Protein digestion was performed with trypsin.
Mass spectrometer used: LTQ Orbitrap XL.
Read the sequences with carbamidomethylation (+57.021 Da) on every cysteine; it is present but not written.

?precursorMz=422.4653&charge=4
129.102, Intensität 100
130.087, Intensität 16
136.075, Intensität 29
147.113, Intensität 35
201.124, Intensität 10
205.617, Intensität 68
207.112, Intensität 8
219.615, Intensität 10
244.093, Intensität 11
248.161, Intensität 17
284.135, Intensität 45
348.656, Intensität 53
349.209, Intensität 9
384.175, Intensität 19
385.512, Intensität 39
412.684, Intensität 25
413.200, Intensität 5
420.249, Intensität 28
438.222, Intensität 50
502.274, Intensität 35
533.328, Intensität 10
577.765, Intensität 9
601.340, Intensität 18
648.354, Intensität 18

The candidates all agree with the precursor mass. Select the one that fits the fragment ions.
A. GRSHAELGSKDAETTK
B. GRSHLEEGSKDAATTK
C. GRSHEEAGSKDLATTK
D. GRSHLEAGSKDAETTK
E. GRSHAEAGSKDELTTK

Result: C, GRSHEEAGSKDLATTK.

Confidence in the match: secure
Fragment matches:
| m/z | ion |
|---|---|
| 129.10 | y1-H2O |
| 130.09 | y1-NH3 |
| 147.11 | y1 |
| 219.62 | b4 2+ |
| 248.16 | y2 |
| 284.14 | b5 2+ |
| 348.66 | b6 2+ |
| 349.21 | y3 |
| 384.18 | b7 2+ |
| 385.51 | b11 3+ |
| 412.68 | b8 2+ |
| 420.25 | y4 |
| 438.22 | b4 |
| 533.33 | y5 |
| 577.77 | b11 2+ |
| 648.35 | y6 |